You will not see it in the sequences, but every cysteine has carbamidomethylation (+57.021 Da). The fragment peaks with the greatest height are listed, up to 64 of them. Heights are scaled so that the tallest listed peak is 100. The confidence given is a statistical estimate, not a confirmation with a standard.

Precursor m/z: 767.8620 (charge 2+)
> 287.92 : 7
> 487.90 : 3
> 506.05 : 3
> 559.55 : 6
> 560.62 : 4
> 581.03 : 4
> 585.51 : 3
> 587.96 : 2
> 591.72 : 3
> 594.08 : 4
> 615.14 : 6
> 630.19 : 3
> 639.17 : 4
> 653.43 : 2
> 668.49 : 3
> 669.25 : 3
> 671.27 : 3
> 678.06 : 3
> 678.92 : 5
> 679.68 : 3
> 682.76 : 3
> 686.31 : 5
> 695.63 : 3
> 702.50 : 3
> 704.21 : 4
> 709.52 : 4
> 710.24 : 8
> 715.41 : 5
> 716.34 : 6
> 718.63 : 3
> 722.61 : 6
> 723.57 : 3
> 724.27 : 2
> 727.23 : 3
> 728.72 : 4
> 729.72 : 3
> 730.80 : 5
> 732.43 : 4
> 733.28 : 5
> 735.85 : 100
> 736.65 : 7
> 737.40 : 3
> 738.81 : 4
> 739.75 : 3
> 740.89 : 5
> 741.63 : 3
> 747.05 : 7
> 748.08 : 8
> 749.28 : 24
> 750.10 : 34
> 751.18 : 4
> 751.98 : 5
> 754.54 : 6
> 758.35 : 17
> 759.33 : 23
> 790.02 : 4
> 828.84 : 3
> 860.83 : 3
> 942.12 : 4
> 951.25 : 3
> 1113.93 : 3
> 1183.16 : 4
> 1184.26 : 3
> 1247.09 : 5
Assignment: DREEM[Oxidation]VAEAAELR (probable)
Mods: oxidation on M5 | Elemental formula: C61H103N19O25S | Calculated monoisotopic mass: 1533.7093 Da | Precursor mass error: +0.1 ppm | Explained intensity: 4% | Cleavages seen: 2 of 12 | Taxon: Ceratopteris richardii | Neutral mass: 1533.709 Da | Stretches of unproven order: R2-E11, L12-R13
Identified fragments:
mz,ion
287.92,y2
710.24,y12++
671.27,y6-NH3

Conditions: Sample from Ceratopteris richardii. The sample: run type: fraction series; material: frond extract; extract: native extract, size exclusion chromatography. Enzymatic digestion was performed using trypsin. Spectra from Orbitrap Fusion. Fragment m/z values are accurate only to about 0.5.